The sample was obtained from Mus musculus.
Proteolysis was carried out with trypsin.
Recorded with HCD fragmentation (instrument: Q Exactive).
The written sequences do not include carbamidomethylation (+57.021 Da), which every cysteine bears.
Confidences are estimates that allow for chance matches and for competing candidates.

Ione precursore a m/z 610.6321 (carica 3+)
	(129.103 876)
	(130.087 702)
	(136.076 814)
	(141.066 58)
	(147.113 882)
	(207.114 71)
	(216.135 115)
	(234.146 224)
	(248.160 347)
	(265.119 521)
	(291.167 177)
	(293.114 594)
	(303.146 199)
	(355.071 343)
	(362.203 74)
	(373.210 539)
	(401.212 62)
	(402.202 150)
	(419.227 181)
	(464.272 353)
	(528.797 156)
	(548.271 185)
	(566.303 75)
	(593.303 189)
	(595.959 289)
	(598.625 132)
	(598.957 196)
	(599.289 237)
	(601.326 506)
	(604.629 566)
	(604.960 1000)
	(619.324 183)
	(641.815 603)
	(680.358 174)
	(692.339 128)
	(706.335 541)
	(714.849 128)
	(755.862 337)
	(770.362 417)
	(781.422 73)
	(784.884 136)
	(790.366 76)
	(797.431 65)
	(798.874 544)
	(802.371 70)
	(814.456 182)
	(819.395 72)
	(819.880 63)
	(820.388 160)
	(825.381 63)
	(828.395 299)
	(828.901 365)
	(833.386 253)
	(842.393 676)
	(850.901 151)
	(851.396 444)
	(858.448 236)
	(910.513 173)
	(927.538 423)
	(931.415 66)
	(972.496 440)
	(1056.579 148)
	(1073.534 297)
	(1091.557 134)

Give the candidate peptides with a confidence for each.
YRVFNTTERDEQGSK
Reliability: very strong, 99%

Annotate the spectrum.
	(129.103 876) y1-H2O
	(130.087 702) y1-NH3
	(136.076 814) imm(Y)
	(141.066 58) ?
	(147.113 882) y1
	(207.114 71) ?
	(216.135 115) y2-H2O
	(234.146 224) y2
	(248.160 347) ?
	(265.119 521) ?
	(291.167 177) y3
	(293.114 594) ?
	(303.146 199) b2-NH3
	(355.071 343) ?
	(362.203 74) ?
	(373.210 539) ?
	(401.212 62) y4-H2O
	(402.202 150) y4-NH3
	(419.227 181) y4
	(464.272 353) ?
	(528.797 156) ?
	(548.271 185) y5
	(566.303 75) b4
	(593.303 189) ?
	(595.959 289) ?
	(598.625 132) ?
	(598.957 196) ?
	(599.289 237) ?
	(601.326 506) ?
	(604.629 566) precursor-H2O 3+
	(604.960 1000) precursor-NH3 3+
	(619.324 183) ?
	(641.815 603) b10 2+
	(680.358 174) b5
	(692.339 128) ?
	(706.335 541) b11 2+
	(714.849 128) ?
	(755.862 337) y13 2+
	(770.362 417) b12 2+
	(781.422 73) ?
	(784.884 136) ?
	(790.366 76) b13-NH3 2+
	(797.431 65) ?
	(798.874 544) b13 2+
	(802.371 70) y7-NH3
	(814.456 182) ?
	(819.395 72) y7
	(819.880 63) ?
	(820.388 160) ?
	(825.381 63) ?
	(828.395 299) ?
	(828.901 365) ?
	(833.386 253) b14-H2O 2+
	(842.393 676) b14 2+
	(850.901 151) ?
	(851.396 444) ?
	(858.448 236) ?
	(910.513 173) ?
	(927.538 423) ?
	(931.415 66) y8-NH3
	(972.496 440) ?
	(1056.579 148) ?
	(1073.534 297) ?
	(1091.557 134) ?

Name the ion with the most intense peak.
The ion at m/z 604.960 is precursor-NH3 3+, corresponding to the whole peptide after loss of ammonia.

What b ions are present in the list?
b4, b5, b10, b11, b12, b13 and b14.